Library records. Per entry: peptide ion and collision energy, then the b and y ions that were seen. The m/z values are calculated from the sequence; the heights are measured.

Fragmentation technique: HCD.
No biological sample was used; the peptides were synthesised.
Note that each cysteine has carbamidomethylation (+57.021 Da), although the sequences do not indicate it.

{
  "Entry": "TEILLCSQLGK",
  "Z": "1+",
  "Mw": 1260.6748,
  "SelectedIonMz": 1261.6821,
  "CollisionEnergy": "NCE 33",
  "msms": [[204.1343, 10.12, "y2"], [231.0975, 42.09, "b2"], [317.2183, 16.98, "y3"], [344.1816, 100.00, "b3"], [445.2769, 17.57, "y4"], [457.2657, 87.26, "b4"], [532.3090, 53.27, "y5"], [570.3497, 41.63, "b5"], [692.3396, 80.52, "y6"], [730.3804, 20.86, "b6"], [805.4236, 42.99, "y7"], [817.4124, 12.54, "b7"], [918.5077, 31.49, "y8"], [945.4710, 11.62, "b8"], [1031.5918, 12.61, "y9"], [1058.5551, 14.09, "b9"]]
}

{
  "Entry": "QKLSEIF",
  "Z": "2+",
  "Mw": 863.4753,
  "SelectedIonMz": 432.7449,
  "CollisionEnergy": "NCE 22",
  "msms": [[166.0863, 100.00, "y1"], [257.1608, 1.41, "b2"], [279.1703, 17.93, "y2"], [293.6634, 1.84, "b5++"], [350.2054, 7.43, "b6++"], [370.2449, 2.59, "b3"], [457.2769, 1.62, "b4"], [586.3195, 23.19, "b5"], [608.3290, 2.13, "y5"], [699.4036, 27.86, "b6"], [736.4240, 2.30, "y6"]]
}

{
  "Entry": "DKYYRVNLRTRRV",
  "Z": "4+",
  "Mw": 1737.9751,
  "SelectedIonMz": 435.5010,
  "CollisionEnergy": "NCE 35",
  "msms": [[118.0863, 3.34, "y1"], [244.1292, 4.22, "b2"], [274.1874, 2.15, "y2"], [407.1925, 2.43, "b3"], [444.9372, 17.96, "y10+++"], [499.2917, 100.00, "y11+++"], [507.3200, 2.60, "y8++"], [541.9900, 8.22, "y12+++"]]
}

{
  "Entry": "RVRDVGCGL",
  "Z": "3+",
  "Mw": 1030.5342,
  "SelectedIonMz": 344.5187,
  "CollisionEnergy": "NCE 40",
  "msms": [[132.1019, 20.19, "y1"], [189.1234, 4.08, "y2"], [206.6426, 11.17, "b3++"], [256.1768, 5.21, "b2"], [264.1561, 100.00, "b4++"], [313.6903, 10.25, "b5++"], [342.2010, 24.95, "b6++"], [412.2779, 1.49, "b3"], [422.2163, 5.65, "b7++"], [450.7271, 1.43, "b8++"], [527.3049, 2.07, "b4"], [626.3733, 1.10, "b5"], [683.3947, 3.24, "b6"]]
}

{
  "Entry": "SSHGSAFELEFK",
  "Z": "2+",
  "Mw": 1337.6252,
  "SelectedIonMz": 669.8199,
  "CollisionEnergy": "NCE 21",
  "msms": [[147.1128, 2.83, "y1"], [264.1141, 1.09, "b6++"], [294.1812, 13.78, "y2"], [312.1302, 12.56, "b3"], [369.1517, 4.93, "b4"], [423.2238, 3.01, "y3"], [456.1837, 2.84, "b5"], [527.2208, 4.05, "b6"], [536.3079, 4.90, "y4"], [582.7878, 100.00, "y10++"], [626.3038, 6.46, "y11++"], [665.3505, 3.31, "y5"], [674.2892, 1.46, "b7"], [803.3318, 5.51, "b8"], [812.4189, 5.50, "y6"], [883.4560, 4.52, "y7"], [916.4159, 1.94, "b9"], [970.4880, 6.36, "y8"], [1027.5095, 26.51, "y9"], [1045.4585, 15.94, "b10"], [1164.5684, 1.57, "y10"], [1192.5270, 4.14, "b11"]]
}

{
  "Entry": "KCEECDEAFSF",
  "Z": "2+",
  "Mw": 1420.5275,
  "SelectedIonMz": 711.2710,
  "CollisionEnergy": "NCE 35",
  "msms": [[166.0863, 96.09, "y1"], [253.1183, 100.00, "y2"], [289.1329, 6.16, "b2"], [400.1867, 3.88, "y3"], [411.6415, 5.47, "b6++"], [418.1755, 7.24, "b3"], [511.6813, 2.48, "b8++"], [547.2181, 9.30, "b4"], [707.2487, 6.53, "b5"], [822.2757, 16.72, "b6"], [951.3182, 28.03, "b7"], [1004.3666, 6.69, "y8"], [1022.3553, 44.12, "b8"], [1169.4238, 9.52, "b9"], [1256.4558, 2.03, "b10"]]
}

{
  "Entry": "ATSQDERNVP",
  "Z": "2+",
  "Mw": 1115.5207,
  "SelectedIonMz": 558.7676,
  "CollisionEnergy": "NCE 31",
  "msms": [[116.0706, 100.00, "y1"], [173.0921, 25.61, "b2"], [215.1390, 5.52, "y2"], [388.1827, 1.89, "b4"], [394.6803, 0.87, "b7++"], [451.7018, 20.21, "b8++"], [485.2831, 5.96, "y4"], [501.2360, 7.99, "b9++"], [503.2096, 2.58, "b5"], [614.3256, 17.71, "y5"], [729.3526, 30.22, "y6"], [788.3533, 4.67, "b7"], [857.4112, 15.80, "y7"], [902.3962, 53.91, "b8"], [944.4432, 47.51, "y8"], [1001.4647, 60.64, "b9"]]
}

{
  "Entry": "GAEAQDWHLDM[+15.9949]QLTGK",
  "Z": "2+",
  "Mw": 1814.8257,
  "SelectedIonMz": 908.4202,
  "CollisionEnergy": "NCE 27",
  "msms": [[129.0659, 8.84, "b2"], [147.1128, 14.06, "y1"], [204.1343, 91.99, "y2"], [258.1085, 46.73, "b3"], [305.1819, 100.00, "y3"], [329.1456, 47.51, "b4"], [418.2660, 22.13, "y4"], [572.2311, 12.37, "b6"], [693.3600, 37.45, "y6"], [744.3510, 49.63, "y12++"], [758.3104, 18.37, "b7"], [779.8696, 71.44, "y13++"], [808.3869, 47.07, "y7"], [844.3909, 52.69, "y14++"], [879.9094, 14.95, "y15++"], [895.3693, 21.83, "b8"], [921.4710, 64.16, "y8"], [1008.4534, 20.80, "b9"], [1058.5299, 84.62, "y9"], [1123.4803, 40.41, "b10"], [1244.6093, 63.28, "y10"], [1359.6361, 46.88, "y11"], [1511.6583, 61.43, "b13"]]
}

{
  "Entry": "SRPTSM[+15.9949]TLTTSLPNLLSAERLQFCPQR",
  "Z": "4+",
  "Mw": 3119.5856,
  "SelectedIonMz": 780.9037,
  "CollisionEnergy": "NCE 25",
  "msms": [[175.1190, 4.64, "y1"], [244.1404, 1.65, "b2"], [389.1816, 4.67, "b7++"], [400.2303, 1.28, "y3"], [445.7237, 6.17, "b8++"], [496.2475, 10.46, "b9++"], [529.2729, 2.56, "b5"], [546.7713, 1.63, "b10++"], [552.7902, 2.13, "y8++"], [590.2874, 3.35, "b11++"], [610.3210, 21.29, "y15+++"], [646.8294, 1.56, "b12++"], [648.0157, 1.81, "y16+++"], [652.8300, 1.39, "y10++"], [676.3083, 1.55, "b6"], [677.0264, 1.97, "y17+++"], [695.3558, 1.89, "b13++"], [696.3461, 11.23, "y11++"], [752.3772, 1.96, "b14++"], [752.8881, 11.04, "y12++"], [777.3560, 10.31, "b7"], [809.4301, 5.24, "y13++"], [854.4512, 5.59, "b23+++"], [865.4613, 2.60, "b16++"], [866.4516, 5.75, "y14++"], [890.4400, 7.46, "b8"], [914.9780, 100.00, "y15++"], [927.4738, 3.14, "y24+++"], [944.4958, 2.89, "b18++"], [971.5200, 8.15, "y16++"], [991.4877, 2.80, "b9"], [1015.0360, 10.47, "y17++"], [1065.5598, 11.69, "y18++"], [1116.0837, 16.13, "y19++"], [1179.5674, 1.85, "b11"], [1292.6515, 4.58, "b12"]]
}

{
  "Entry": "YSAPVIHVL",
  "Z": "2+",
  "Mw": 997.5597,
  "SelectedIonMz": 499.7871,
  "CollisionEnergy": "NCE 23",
  "msms": [[132.1019, 3.85, "y1"], [231.1703, 2.89, "y2"], [251.1026, 34.23, "b2"], [290.6945, 0.24, "y5++"], [322.1397, 7.97, "b3"], [339.2209, 36.38, "y6++"], [368.2292, 11.63, "y3"], [374.7394, 34.69, "y7++"], [384.7056, 4.33, "b7++"], [418.2554, 0.77, "y8++"], [419.1925, 0.52, "b4"], [434.2398, 7.50, "b8++"], [481.3133, 5.69, "y4"], [580.3817, 5.06, "y5"], [631.3450, 0.94, "b6"], [677.4344, 100.00, "y6"], [748.4716, 47.63, "y7"], [768.4039, 2.80, "b7"], [835.5036, 27.34, "y8"], [867.4723, 3.20, "b8"]]
}

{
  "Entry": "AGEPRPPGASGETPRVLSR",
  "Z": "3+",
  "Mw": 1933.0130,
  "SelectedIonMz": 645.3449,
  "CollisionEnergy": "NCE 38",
  "msms": [[129.0659, 13.81, "b2"], [175.1190, 48.83, "y1"], [364.2323, 10.31, "y6++"], [414.7561, 35.06, "y7++"], [474.3035, 9.33, "y4"], [511.2623, 28.08, "b5"], [615.3335, 7.91, "y12++"], [663.8599, 39.77, "y13++"], [712.3862, 100.00, "y14++"], [730.8657, 9.89, "b15++"], [833.4265, 10.28, "b9"], [880.4579, 9.95, "b18++"], [977.4799, 12.21, "b11"], [1106.5225, 16.43, "b12"]]
}

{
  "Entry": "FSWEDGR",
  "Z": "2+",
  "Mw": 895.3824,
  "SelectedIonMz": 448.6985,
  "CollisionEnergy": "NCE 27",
  "msms": [[175.1190, 5.00, "y1"], [232.1404, 45.53, "y2"], [235.1077, 27.03, "b2"], [331.6483, 15.54, "y5++"], [347.1674, 43.48, "y3"], [375.1643, 3.25, "y6++"], [476.2100, 59.47, "y4"], [662.2892, 100.00, "y5"], [749.3213, 69.34, "y6"]]
}

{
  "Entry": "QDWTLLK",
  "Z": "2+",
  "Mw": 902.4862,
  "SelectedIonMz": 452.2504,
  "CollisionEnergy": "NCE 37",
  "msms": [[147.1128, 100.00, "y1"], [244.0928, 7.42, "b2"], [260.1969, 83.54, "y2"], [373.2809, 30.42, "y3"], [430.1721, 2.41, "b3"], [474.3286, 50.49, "y4"], [531.2198, 1.35, "b4"], [660.4079, 11.82, "y5"], [757.3879, 0.75, "b6"], [775.4349, 4.68, "y6"]]
}